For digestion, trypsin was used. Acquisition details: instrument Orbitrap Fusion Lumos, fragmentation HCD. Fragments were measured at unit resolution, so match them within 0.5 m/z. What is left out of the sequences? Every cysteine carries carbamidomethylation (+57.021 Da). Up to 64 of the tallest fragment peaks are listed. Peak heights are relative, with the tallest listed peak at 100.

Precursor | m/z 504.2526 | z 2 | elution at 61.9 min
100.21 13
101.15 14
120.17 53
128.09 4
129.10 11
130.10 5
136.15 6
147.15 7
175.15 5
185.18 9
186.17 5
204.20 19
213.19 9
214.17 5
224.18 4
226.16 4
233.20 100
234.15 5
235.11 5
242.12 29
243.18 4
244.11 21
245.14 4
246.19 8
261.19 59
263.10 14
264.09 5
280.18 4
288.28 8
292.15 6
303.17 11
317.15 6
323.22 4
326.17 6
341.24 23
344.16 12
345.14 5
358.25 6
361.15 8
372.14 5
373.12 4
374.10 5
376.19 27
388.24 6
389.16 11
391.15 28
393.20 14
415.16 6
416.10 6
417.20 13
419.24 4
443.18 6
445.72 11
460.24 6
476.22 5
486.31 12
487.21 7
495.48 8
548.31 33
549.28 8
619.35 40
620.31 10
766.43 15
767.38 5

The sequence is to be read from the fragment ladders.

Neutral precursor mass: 1006.491 Da, from m/z 504.2526 at charge 2+.

y series, read from the C-terminus, beginning at water plus a proton (19.018):
y1 147.15: +128.13 = K/Q
y2 204.20: +57.05 = G
y3 303.17: +98.97 = V
y4 417.20: +114.03 = N
y5 548.31: +131.11 = M
y6 619.35: +71.04 = A
y7 766.43: +147.08 = F
Going from the last y ion to the whole peptide (MH+): 241.07 = tentatively K/Q + L/I, order unknown

With a proton (1.007) as the starting point, the b ladder from the N-terminus reads:
b? 128.09: +127.08 = a gap (residues unknown)
b? 242.12: +114.03 = N
b? 389.16: +147.04 = F
b? 460.24: +71.08 = A

Combined: [127.08]NFAMNVG(K/Q). These steps give only the mass of each gap.

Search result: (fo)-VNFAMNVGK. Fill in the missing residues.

127.08 Da is (fo)-V, whose residues add up to 127.063.
Peptide mass: 1006.491 Da (calculated).

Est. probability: 85%
Fragment annotation:
100.21  a1
120.17  F immonium
128.09  b1
129.10  y1-H2O
147.15  y1
204.20  y2
224.18  b2-H2O
242.12  b2
303.17  y3
361.15  a3
372.14  b3-NH3
389.16  b3
417.20  y4
443.18  b4-NH3
460.24  b4
548.31  y5
549.28  y5 isotope
619.35  y6
620.31  y6 isotope
766.43  y7
767.38  y7 isotope